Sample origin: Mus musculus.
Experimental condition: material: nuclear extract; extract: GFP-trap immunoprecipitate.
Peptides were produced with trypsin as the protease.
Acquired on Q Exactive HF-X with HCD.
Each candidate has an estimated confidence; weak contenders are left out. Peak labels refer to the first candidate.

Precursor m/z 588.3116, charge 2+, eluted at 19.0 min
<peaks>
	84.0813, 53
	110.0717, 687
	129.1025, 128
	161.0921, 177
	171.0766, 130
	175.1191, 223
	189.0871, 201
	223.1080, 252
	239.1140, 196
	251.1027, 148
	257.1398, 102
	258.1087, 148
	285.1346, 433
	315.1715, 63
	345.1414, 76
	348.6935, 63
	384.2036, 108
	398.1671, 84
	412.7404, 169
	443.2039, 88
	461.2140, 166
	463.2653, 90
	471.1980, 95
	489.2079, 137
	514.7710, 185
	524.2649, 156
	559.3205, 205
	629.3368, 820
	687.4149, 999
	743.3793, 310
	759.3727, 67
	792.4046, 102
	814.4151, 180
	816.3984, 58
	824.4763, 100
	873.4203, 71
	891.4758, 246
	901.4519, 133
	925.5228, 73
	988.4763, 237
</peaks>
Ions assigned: 687.4149 is y6 | 824.4763 is y7 | 412.7404 is y7^2+ | 925.5228 is y8 | 463.2653 is y8^2+ | 251.1027 is b2 | 489.2079 is b4 | 129.1025 is y1-18 | 471.1980 is b4-18 | 223.1080 is a2 | 461.2140 is a4 | 84.0813 is immonium K-17 | 110.0717 is immonium H
Call: SYTHPSSLRK
Posterior probability: 90%
Modified residues: none
Error: -0.7 ppm
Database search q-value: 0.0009
Observed mass: 1174.609 Da
Order not fixed by the main ion series: S1-Y2, P5-K10
Probably mixed in: STSSANPGNSVR, charge 2, m/z 588.78; its peaks: 175.1191 is y1 | 189.0871 is b2 | 629.3368 is y6 | 743.3793 is y7 | 814.4151 is y8 | 901.4519 is y9 | 988.4763 is y10